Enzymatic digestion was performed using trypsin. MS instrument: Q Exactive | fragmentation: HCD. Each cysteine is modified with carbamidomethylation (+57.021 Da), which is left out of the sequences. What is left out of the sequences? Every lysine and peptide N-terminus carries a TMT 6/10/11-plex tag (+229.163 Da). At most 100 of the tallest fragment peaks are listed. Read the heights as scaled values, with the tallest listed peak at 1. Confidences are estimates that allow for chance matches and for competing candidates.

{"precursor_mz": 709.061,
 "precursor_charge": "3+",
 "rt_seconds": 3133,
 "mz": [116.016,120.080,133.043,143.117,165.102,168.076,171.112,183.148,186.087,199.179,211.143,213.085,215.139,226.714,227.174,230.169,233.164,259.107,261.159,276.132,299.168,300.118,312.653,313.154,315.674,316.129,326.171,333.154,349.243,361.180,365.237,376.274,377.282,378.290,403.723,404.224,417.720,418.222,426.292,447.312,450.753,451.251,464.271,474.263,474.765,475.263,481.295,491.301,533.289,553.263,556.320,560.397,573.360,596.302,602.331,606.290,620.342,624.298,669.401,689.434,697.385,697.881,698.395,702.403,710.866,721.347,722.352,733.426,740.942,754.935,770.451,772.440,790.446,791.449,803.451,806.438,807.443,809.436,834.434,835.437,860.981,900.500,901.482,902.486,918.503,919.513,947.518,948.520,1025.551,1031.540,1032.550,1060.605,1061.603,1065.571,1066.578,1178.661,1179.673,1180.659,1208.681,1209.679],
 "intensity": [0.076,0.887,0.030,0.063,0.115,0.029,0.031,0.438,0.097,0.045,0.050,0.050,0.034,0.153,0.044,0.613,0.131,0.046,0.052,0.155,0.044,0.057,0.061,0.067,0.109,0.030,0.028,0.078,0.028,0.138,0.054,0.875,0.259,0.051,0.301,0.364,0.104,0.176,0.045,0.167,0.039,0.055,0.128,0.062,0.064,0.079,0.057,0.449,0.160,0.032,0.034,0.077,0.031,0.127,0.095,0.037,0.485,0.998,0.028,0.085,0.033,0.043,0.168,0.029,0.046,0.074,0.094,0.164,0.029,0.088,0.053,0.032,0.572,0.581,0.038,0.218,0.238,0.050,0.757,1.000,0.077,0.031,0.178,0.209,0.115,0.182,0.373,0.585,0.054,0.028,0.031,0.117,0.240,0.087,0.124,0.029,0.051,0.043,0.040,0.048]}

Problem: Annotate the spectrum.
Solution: 376.27 is y1, 491.30 is y2, 620.34 is y3, 733.43 is y4, 790.45 is y5, 918.50 is y6, 1065.57 is y7, 533.29 is y7++, 1178.66 is y8, 464.27 is b2, 624.30 is b3, 721.35 is b4, 834.43 is b5, 947.52 is b6, 1060.61 is b7, 602.33 is y3-H2O, 772.44 is y5-H2O, 900.50 is y6-H2O, 901.48 is y6-NH3, 450.75 is y6-H2O++, 606.29 is b3-H2O, 349.24 is a1, 596.30 is a3, 806.44 is a5, 919.51 is a6, 143.12 is int. GL-CO, 171.11 is int. GL, 183.15 is int. PI-CO, 186.09 is int. QG, 199.18 is int. II-CO, 211.14 is int. PI, 227.17 is int. II, 233.16 is int. LF-CO, 261.16 is int. LF, 276.13 is int. FQ, 299.17 is int. QGL, 333.15 is int. FQG, 120.08 is F immonium, 133.04 is C(cam) immonium, 230.17 is intact tag, 377.28 is y1 M+1, 378.29 is y1 M+2, 791.45 is y5 M+1

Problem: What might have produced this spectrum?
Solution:
- FSCPIILFQGLEDK - 99%

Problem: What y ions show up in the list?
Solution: y1, y2, y3, y4, y5, y6, y7 and y8.

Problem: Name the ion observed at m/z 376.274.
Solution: The signal at m/z 376.274 is annotated y1: the last residue (K), charge 1+.